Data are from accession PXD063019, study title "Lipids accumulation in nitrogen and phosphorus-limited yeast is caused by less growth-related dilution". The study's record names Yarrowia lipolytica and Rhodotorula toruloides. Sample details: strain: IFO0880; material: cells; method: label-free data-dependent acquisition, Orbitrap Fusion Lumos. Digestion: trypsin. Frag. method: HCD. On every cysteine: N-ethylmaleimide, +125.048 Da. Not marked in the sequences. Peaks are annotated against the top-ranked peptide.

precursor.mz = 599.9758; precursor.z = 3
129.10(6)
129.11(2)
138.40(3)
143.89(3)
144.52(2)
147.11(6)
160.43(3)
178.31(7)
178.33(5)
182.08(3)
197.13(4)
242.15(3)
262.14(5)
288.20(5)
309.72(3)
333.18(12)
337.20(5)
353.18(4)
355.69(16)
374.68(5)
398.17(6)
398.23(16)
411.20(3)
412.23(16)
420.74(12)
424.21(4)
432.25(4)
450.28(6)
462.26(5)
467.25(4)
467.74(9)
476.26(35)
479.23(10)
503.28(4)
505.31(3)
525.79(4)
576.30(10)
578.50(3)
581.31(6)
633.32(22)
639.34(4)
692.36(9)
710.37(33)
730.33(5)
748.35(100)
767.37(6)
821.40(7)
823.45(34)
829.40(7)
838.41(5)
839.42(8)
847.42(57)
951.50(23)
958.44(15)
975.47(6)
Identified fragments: y1-H2O at 129.10; y1 at 147.11; int(IQ) at 242.15; y2 at 262.14; y3 at 333.18; b3 at 337.20; b6^2 at 355.69; y8^2 at 374.68; b7^2 at 412.23; y9^2 at 424.21; y4 at 432.25; b4 at 450.28; b8-H2O^2 at 467.25; b8-NH3^2 at 467.74; b8^2 at 476.26; y10-H2O^2 at 479.23; b9^2 at 525.79; y6 at 576.30; y7 at 633.32; b6-H2O at 692.36; b6 at 710.37; y8-H2O at 730.33; y8 at 748.35; b7 at 823.45; y9-H2O at 829.40; y9 at 847.42; b8 at 951.50; y10-NH3 at 958.44; y10 at 975.47
Proposed peptides: {"KAHLMEIQVN[Deamidated]GGSVADK": 0.99}
Modifications: deamidation on N10; Elemental formula: C76H128N22O26S; Theoretical neutral mass: 1796.9091 Da; Mass error: -2.0 ppm; Matched intensity: 78%; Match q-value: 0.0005; Residues the ladder does not order: K1-H3, M5-E6, G12-S13